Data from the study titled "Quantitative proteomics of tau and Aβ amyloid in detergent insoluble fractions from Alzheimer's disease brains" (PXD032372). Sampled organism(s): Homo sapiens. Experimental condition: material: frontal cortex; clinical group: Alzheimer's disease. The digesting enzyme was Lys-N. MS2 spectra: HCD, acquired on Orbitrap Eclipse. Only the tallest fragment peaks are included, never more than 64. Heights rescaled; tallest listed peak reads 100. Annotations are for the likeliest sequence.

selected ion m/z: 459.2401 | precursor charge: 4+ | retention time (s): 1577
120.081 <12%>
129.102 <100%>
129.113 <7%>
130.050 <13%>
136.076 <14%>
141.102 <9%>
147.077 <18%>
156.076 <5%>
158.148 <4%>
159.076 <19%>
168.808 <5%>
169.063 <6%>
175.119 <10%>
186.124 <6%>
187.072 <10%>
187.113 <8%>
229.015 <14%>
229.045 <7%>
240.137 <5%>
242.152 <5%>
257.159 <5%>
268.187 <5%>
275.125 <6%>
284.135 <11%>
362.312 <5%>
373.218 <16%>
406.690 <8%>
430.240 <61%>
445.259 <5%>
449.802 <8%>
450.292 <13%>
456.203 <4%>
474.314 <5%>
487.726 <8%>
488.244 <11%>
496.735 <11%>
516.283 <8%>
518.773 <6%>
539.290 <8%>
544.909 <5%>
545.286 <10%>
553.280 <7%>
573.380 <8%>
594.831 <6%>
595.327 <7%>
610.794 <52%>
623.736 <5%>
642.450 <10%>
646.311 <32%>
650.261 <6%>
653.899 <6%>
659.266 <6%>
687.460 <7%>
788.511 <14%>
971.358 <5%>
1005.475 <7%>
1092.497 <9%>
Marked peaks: 175.12 (y1 +R) | 373.22 (y3 +PT) | 187.11 (y3^2) | 430.24 (y4 +G) | 488.24 (b5) | 496.74 (b10^2) | 553.28 (b11^2 +L) | 610.79 (b12^2 +D) | 646.31 (b13^2 +A) | 129.11 (imm. R)
Proposed sequence: KSSQGSRSSSLDALGPTR
Confidence in the match: strong
Modified residues: none
Theoretical neutral mass: 1832.9341 Da
Mass error: -1.5 ppm
Matched intensity: 31%
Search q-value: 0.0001
Source protein: Uncharacterized protein C1orf198 (C1orf198, Q9H425)
Protein positions: 166-183
Measured neutral mass: 1832.931 Da
Residues whose order the peaks leave open: K1-G5, S6-S10, P16-T17